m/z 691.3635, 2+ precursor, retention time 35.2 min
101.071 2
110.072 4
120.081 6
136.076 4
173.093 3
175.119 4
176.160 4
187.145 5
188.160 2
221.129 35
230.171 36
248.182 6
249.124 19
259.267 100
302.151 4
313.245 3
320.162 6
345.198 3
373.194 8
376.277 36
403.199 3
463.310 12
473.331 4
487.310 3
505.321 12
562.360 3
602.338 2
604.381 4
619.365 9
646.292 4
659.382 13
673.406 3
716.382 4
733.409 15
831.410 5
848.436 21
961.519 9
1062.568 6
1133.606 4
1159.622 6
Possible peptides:
- TFATLDNNEK(+229.16) (99%)
Modifications: a TMT 6/10/11-plex tag on K10; Monoisotopic mass: 1380.7088 Da; Matched intensity: 55%; Taxon: Bacillus subtilis; Order taken from the database: T1-F2
Ions assigned: immonium F (120.081) | int(AT) (173.093) | a2 (221.129) | whole tag (230.171) | b2 (249.124) | b3-H2O (302.151) | b3 (320.162) | y1 (376.277) | b4-H2O (403.199) | y2-H2O (487.310) | y2 (505.321) | y3-NH3 (602.338) | y3 (619.365) | y4-NH3 (716.382) | y4 (733.409) | y5-NH3 (831.410) | y5 (848.436) | y6 (961.519) | y7 (1062.568) | y8 (1133.606)

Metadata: The sample material stems from Bacillus subtilis PY79. Conditions of this sample: strain: PY79; material: mature spores; extract: high pH reversed-phase peptide fraction; fraction: 1. The peptides result from digestion with trypsin. The data come from Orbitrap Fusion.